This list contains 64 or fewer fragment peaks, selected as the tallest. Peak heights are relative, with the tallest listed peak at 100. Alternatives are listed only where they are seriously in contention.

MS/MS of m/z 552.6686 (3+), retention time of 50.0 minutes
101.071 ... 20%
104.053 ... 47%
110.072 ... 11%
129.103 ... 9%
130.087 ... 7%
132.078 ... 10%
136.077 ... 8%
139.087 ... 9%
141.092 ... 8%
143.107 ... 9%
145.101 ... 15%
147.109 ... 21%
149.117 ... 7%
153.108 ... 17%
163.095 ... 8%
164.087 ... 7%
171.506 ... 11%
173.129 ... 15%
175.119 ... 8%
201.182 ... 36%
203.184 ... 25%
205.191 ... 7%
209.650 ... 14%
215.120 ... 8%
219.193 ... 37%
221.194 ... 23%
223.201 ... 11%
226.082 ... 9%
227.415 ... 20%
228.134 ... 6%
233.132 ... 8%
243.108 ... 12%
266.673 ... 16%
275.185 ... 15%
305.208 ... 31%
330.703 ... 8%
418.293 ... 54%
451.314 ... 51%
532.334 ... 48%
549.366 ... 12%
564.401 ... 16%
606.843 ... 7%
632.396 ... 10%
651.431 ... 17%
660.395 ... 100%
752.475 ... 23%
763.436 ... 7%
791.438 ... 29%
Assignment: (itraq8)-LNQMITSLK(itraq8)
Assignment confidence: very strong
PTMs: an iTRAQ 8-plex tag on the N-terminus and an iTRAQ 8-plex tag on K9
Molecular formula: C59[13C]14H130N18[15N]2O20S
Calculated monoisotopic mass: 1654.9901 Da
Precursor mass error: -3.7 ppm
Cleavages seen: 8 of 8
Order not fixed by the main ion series: none
Explained peaks:
451.314 y1
564.401 y2
651.431 y3
752.475 y4
418.293 b1
532.334 b2
660.395 b3
791.438 b4
632.396 a3
763.436 a4
243.108 internal NQ
101.071 Q immonium
104.053 M immonium
305.208 intact tag

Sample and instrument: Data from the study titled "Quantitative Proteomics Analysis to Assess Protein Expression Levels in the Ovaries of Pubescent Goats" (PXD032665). Organism: Capra hircus. Recorded for this sample: strain: Anhui white goat; material: ovary; itraq mix: prepubertal and pubertal ovaries. The peptides result from digestion with trypsin. What were the spectra measured on? Q Exactive HF.